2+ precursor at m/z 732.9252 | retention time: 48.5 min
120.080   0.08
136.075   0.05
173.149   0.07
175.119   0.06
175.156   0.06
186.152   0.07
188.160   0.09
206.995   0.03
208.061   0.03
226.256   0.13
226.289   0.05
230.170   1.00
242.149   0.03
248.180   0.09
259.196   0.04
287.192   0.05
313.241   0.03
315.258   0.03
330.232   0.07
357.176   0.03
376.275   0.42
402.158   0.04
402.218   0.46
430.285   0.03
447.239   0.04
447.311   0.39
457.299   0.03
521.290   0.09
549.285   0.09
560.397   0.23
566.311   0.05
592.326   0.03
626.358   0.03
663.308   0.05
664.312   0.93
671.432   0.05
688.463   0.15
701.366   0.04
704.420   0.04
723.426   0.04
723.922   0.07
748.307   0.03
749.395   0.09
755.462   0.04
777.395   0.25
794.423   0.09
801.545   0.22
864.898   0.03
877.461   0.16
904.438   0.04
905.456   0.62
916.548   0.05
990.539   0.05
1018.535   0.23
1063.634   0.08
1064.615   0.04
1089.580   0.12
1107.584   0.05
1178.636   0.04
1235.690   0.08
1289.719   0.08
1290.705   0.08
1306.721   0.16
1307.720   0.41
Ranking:
1) [TMT6plex]-GDFDLQIAK[TMT6plex]: 99%
Modified residues: a TMT 6/10/11-plex tag on the N-terminus and a TMT 6/10/11-plex tag on K9
Calculated mass: 1463.8390 Da
Bonds covered: 8 of 8
From protein: HAUS augmin-like complex subunit 3 (HAUS3, Q68CZ6)
Residues: 354-362
Observed mass: 1463.836 Da
Order not fixed by the main ion series: none
Fragment assignments:
120.080   0.08 imm. F
136.075   0.05 ?
173.149   0.07 ?
175.119   0.06 ?
175.156   0.06 ?
186.152   0.07 ?
188.160   0.09 ?
206.995   0.03 ?
208.061   0.03 ?
226.256   0.13 ?
226.289   0.05 ?
230.170   1.00 cleaved tag
242.149   0.03 int(LQ)
248.180   0.09 ?
259.196   0.04 a1
287.192   0.05 b1
313.241   0.03 ?
315.258   0.03 ?
330.232   0.07 ?
357.176   0.03 int(DLQ)
376.275   0.42 y1
402.158   0.04 ?
402.218   0.46 b2
430.285   0.03 y2-NH3
447.239   0.04 ?
447.311   0.39 y2
457.299   0.03 ?
521.290   0.09 a3
549.285   0.09 b3
560.397   0.23 y3
566.311   0.05 ?
592.326   0.03 ?
626.358   0.03 ?
663.308   0.05 ?
664.312   0.93 b4
671.432   0.05 y4-NH3
688.463   0.15 y4
701.366   0.04 ?
704.420   0.04 ?
723.426   0.04 ?
723.922   0.07 parent-H2O^2
748.307   0.03 ?
749.395   0.09 ?
755.462   0.04 ?
777.395   0.25 b5
794.423   0.09 ?
801.545   0.22 y5
864.898   0.03 ?
877.461   0.16 a6
904.438   0.04 ?
905.456   0.62 b6
916.548   0.05 ?
990.539   0.05 a7
1018.535   0.23 b7
1063.634   0.08 y7
1064.615   0.04 ?
1089.580   0.12 b8
1107.584   0.05 ?
1178.636   0.04 ?
1235.690   0.08 ?
1289.719   0.08 ?
1290.705   0.08 ?
1306.721   0.16 ?
1307.720   0.41 ?

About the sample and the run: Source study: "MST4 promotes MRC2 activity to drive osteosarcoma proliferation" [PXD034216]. Derived from Homo sapiens. Experimental condition: strain: SaOS-2; material: osteosarcoma cells; tmt mix: MST4 overexpression and empty vector control, three replicates each. The proteins were cleaved with trypsin. The measurements used Orbitrap Fusion as the mass spectrometer and HCD for fragmentation.